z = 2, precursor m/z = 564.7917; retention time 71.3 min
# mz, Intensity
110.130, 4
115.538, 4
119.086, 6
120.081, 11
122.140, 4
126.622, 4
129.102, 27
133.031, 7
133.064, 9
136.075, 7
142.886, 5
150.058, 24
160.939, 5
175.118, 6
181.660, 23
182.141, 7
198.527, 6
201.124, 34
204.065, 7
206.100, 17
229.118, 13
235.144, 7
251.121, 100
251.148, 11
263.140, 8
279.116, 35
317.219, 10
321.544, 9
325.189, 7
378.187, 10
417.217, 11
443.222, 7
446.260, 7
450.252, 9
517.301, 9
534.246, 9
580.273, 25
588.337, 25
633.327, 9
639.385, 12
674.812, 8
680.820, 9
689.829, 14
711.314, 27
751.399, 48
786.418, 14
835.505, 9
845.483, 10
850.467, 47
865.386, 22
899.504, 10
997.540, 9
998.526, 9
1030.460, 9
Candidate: MFVYAAEVAK
How sure: near certain, 99%
Elemental formula: C53H81N11O14S; Share of listed intensity explained: 51%; Protein's organism: Mycobacterium tuberculosis; Neutral mass: 1127.569 Da; Order taken from the database: V8-K10
Peak identities:
317.22 → y3 +VAK
446.26 → y4 +E
517.30 → y5 +A
588.34 → y6 +A
751.40 → y7 +Y
850.47 → y8 +V
997.54 → y9 +F
279.12 → b2 +MF
378.19 → b3 +V
129.10 → y1-H2O
201.12 → y2-NH3
251.12 → a2
229.12 → int. EV
235.14 → int. VY-CO
263.14 → int. VY
120.08 → imm F
136.08 → imm Y

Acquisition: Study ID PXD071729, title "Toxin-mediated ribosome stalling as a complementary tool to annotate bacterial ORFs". The sample was taken from Mycobacterium tuberculosis H37Rv. Cleaved with trypsin. The measurements were made on Orbitrap Eclipse.